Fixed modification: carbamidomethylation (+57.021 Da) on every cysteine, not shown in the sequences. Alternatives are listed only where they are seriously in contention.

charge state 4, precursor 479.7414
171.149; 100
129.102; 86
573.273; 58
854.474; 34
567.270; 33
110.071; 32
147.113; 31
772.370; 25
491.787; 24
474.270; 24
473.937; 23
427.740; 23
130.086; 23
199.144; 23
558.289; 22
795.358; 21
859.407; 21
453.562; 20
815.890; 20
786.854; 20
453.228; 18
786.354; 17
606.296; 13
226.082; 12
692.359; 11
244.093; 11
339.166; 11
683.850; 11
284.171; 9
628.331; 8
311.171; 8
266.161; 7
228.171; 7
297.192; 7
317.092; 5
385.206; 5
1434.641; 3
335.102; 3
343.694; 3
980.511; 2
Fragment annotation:
* 110.071 = Imm-H
* 129.102 = y1-H2O+
* 130.086 = y1-NH3+
* 147.113 = y1+
* 171.149 = a2+
* 199.144 = b2+
* 266.161 = y2-H2O+
* 284.171 = y2+
* 317.092 = int. SSC-H2O
* 335.102 = int. SSC
* 567.270 = int. PQGFH
* 573.273 = y14+++
* 606.296 = y15+++
* 628.331 = y10++
* 683.850 = y11-NH3++
* 692.359 = y11++
* 772.370 = y12++
* 815.890 = y13++
* 859.407 = y14++
* 980.511 = y8-H2O+
Proposed peptide: VVSSCQEKREPQGFHK
Confidence: confident
Mass error: -0.3 ppm; Bonds covered: 8 of 15; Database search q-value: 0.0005; Source protein: Cation-independent mannose-6-phosphate receptor (IGF2R, P11717); Protein positions: 1278-1293; Protein's organism: Homo sapiens; Measured neutral mass: 1914.936 Da

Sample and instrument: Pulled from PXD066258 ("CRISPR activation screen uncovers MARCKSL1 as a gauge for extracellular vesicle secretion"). The biological source of the sample is Homo sapiens. Proteins were cut into peptides with trypsin. These are HCD spectra.